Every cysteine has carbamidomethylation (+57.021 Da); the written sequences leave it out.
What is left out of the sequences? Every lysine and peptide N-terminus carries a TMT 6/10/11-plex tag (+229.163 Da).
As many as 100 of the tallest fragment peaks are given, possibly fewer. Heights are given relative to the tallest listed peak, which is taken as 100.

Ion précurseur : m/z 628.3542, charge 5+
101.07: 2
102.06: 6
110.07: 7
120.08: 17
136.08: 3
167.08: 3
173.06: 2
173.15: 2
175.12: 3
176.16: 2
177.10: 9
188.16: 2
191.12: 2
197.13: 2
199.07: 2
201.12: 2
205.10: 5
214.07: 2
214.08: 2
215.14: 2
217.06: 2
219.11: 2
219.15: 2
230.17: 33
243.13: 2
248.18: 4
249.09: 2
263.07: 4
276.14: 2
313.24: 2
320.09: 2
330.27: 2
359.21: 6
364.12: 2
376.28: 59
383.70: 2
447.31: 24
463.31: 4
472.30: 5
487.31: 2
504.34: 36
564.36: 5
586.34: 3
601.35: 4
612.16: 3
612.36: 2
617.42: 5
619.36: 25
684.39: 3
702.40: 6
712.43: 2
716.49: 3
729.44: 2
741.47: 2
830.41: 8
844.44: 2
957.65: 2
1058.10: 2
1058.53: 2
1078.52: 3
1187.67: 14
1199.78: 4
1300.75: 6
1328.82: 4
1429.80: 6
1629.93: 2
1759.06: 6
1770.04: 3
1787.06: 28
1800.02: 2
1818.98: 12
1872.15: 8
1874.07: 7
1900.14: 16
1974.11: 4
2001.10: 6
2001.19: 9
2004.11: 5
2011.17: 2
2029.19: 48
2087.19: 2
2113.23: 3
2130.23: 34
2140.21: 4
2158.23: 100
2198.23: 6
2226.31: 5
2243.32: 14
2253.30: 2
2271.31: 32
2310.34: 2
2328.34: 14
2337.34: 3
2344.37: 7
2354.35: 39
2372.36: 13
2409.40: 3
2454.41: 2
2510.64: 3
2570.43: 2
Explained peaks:
- 376.28: y1 +K
- 447.31: y2 +A
- 504.34: y3 +G
- 619.36: y4 +D
- 383.70: y5++ +M(+15.99)
- 359.21: b1 +E
- 472.30: b2 +L
- 586.34: b3 +N
- 830.41: b5 +ED
- 1187.67: b6 +K
- 1300.75: b7 +L
- 1429.80: b8 +E
- 1787.06: b9 +K
- 1900.14: b10 +L
- 2029.19: b11 +E
- 2158.23: b12 +E
- 2271.31: b13 +L
- 2372.36: b14 +T
- 487.31: y3-NH3
- 601.35: y4-H2O
- 702.40: y5-CH4SO
- 1770.04: b9-NH3
- 2011.17: b11-H2O
- 2140.21: b12-H2O
- 2253.30: b13-H2O
- 2354.35: b14-H2O
- 2570.43: b16-CH4SO
- 1759.06: a9
- 1872.15: a10
- 2001.19: a11
- 2130.23: a12
- 2243.32: a13
- 2344.37: a14
- 173.06: int(DG)
- 197.13: int(LT-H2O)
- 215.14: int(LT)
- 243.13: int(LE)
- 249.09: int(TM(+15.99))
- 263.07: int(M(+15.99)D)
- 320.09: int(M(+15.99)DG)
- 364.12: int(TM(+15.99)D)
- 729.44: int(EKLE)
- 957.65: int(KLEK)
- 102.06: imm(E)
- 230.17: tag ion
Putative peptide: ELNEDKLEKLEELTM(+15.99)DGAK
Match probability: 0.99
Modified residues: oxidation on M15 | Formula: C125[13C]16H237N27[15N]4O45S | Calculated monoisotopic mass: 3136.7349 Da | Mass error: -0.1 ppm | Share of listed intensity explained: 75% | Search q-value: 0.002 | Organism: Homo sapiens | Observed mass: 3136.735 Da | Stretches of unproven order: E4-D5

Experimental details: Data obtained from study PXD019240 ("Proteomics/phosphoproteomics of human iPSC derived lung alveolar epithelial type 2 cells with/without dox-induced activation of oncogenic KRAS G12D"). Sample species: Homo sapiens. Sample conditions: strain: iPSC line with NKX2-1 GFP and SFTPC tdTomato reporters; material: iPSC-derived alveolar epithelial type 2 cells; genotype: doxycycline-inducible KRAS G12D in AAVS1; extract: whole proteome; tmt mix: doxycycline vs vehicle. The digesting enzyme was trypsin. These spectra were measured on Q Exactive HF-X. Where isotope peaks gave a fragment's charge, it was converted to its singly charged m/z.